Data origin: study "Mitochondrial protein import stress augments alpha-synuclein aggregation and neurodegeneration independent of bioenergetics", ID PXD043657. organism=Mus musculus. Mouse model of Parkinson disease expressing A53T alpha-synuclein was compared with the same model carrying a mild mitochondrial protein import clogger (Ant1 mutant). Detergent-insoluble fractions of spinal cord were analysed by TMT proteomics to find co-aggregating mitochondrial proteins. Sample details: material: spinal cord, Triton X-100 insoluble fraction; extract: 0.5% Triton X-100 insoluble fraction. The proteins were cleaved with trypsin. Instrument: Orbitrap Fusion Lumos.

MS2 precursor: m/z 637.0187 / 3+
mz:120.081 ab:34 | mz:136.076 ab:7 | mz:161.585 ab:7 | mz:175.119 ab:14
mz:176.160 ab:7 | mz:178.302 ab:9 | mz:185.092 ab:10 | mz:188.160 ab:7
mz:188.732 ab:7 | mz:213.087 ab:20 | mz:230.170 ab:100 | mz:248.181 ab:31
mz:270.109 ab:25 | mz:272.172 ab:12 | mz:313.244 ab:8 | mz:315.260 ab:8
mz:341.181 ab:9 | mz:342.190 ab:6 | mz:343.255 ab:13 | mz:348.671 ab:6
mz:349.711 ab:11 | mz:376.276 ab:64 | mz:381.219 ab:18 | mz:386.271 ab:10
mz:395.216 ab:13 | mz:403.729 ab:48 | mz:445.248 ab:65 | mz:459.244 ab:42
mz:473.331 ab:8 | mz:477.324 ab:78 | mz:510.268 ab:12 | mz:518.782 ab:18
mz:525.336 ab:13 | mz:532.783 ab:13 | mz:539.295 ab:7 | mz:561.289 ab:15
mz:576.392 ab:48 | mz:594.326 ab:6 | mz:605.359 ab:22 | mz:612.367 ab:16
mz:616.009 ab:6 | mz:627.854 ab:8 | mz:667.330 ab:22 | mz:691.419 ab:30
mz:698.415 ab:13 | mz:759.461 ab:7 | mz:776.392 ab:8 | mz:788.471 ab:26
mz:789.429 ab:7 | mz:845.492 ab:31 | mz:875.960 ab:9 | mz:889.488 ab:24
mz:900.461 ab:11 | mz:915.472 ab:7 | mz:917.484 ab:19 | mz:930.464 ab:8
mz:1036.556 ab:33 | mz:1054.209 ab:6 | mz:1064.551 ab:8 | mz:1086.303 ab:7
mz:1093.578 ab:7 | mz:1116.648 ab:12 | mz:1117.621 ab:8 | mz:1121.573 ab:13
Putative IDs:
#1 (+229.16)-RGVSC(+57.02)QFGPDVTK(+229.16)	0.99
Elemental formula: C77[13C]8H139N21[15N]2O24S
Calculated mass: 1908.0293 Da
Mass error: +2.6 ppm
Intensity explained: 61%
Source protein: Serine/threonine-protein phosphatase 5 (Ppp5c, Q60676)
Organism: Mus musculus
Annotation: 120.081 = F immonium; 185.092 = internal-PD-CO; 213.087 = internal-PD; 230.170 = whole tag; 270.109 = internal-GPD; 376.276 = y1; 386.271 = b1; 395.216 = b5++; 459.244 = b6++; 477.324 = y2; 525.336 = b3-NH3; 532.783 = b7++; 561.289 = b8++; 576.392 = y3; 612.367 = b4-NH3; 667.330 = b10++; 691.419 = y4; 788.471 = y5; 789.429 = b5; 845.492 = y6; 889.488 = a6; 900.461 = b6-NH3; 917.484 = b6; 1036.556 = a7; 1064.551 = b7; 1093.578 = a8; 1121.573 = b8